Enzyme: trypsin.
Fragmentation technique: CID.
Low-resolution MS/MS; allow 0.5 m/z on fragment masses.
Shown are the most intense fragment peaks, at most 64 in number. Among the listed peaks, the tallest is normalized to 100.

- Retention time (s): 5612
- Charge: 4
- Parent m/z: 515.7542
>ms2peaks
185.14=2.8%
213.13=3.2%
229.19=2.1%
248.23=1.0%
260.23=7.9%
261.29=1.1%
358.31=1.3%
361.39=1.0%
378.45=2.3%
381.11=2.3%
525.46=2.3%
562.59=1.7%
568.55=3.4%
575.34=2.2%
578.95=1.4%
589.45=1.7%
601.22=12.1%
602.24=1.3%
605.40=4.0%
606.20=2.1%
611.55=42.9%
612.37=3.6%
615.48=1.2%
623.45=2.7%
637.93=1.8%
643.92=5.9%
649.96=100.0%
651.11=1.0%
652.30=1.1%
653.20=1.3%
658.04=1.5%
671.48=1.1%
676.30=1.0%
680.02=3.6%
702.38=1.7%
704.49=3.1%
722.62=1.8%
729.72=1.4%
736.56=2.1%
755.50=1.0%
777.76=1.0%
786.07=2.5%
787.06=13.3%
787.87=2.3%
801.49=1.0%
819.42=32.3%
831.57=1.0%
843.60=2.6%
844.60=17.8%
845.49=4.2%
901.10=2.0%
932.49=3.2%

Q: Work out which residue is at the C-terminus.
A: K (lysine).

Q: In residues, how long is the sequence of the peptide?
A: Length: 17 residues.

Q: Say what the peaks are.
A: 229.19 b2, 260.23 y2, 525.46 y13³⁺, 601.22 b5, 602.24 b5 M+1, 611.55 y15³⁺, 649.96 y16³⁺, 680.02 b11²⁺, 736.56 b12²⁺, 786.07 b13²⁺, 787.06 y13²⁺

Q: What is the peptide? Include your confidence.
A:
* IDEENRFSTHELVDDLK, confident

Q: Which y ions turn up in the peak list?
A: y2, y13, y15 and y16.

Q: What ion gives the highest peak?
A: m/z: 649.96 | Ion: y16³⁺ | Description: the last 16 residues (DEENRFSTHELVDDLK), charge 3+